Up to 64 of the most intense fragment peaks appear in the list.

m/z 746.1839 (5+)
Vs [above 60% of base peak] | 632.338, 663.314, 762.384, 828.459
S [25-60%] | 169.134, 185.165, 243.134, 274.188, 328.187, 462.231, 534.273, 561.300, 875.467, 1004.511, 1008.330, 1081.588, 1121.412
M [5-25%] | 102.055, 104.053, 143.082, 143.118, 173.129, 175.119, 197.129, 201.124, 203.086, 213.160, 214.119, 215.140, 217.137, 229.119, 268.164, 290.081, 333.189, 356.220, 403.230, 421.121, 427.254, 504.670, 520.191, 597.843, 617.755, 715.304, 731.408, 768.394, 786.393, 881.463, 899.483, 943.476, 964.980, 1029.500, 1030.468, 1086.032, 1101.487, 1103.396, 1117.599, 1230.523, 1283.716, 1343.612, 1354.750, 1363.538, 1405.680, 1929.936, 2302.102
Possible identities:
- VIDVGTGSGILSIAAAMLEAESVHAYDLDPVAVESAR [high, 99%]
PTMs: none
Chemical formula: C162H264N42O56S
Monoisotopic mass: 3725.8822 Da
Precursor error: +0.2 ppm
Explained intensity: 56%
Bond coverage: 20 of 36
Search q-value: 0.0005
Source protein: Ribosomal protein L11 methyltransferase (prmA, P54460)
Position in protein: 179-215
Neutral mass: 3725.883 Da
Residues whose order the peaks leave open: V1-I2, G5-G9, L11-A14, A20-H24, A25-L28, S35-A36
Fragment ions: y1 175.119, y3 333.189, y4 462.231, y5 561.300, y6 632.338, y7 731.408, y8 828.459, y9 943.476, y13 1405.680, y18(2+) 964.980, y19(2+) 1029.500, y20(2+) 1086.032, y21 2302.102, b2 213.160, b3 328.187, b4 427.254, b9 786.393, b10 899.483, b14 1283.716, b15 1354.750, b9-18 768.394, b10-18 881.463, b12-18 1081.588, a2 185.165, AA internal 143.082, PV-28 internal 169.134, LS-28 internal 173.129, PV internal 197.129, LS internal 201.124, AM internal 203.086, AAA internal 214.119, LE-28 internal 215.140, ID internal 229.119, LE internal 243.134, PVA internal 268.164, immonium E 102.055, immonium M 104.053

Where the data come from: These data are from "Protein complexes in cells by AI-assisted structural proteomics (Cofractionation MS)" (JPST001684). The sample material stems from Bacillus subtilis subsp. subtilis str. 168. Sample details: strain: 168. Digestion protease: trypsin. Which instrument? Q Exactive.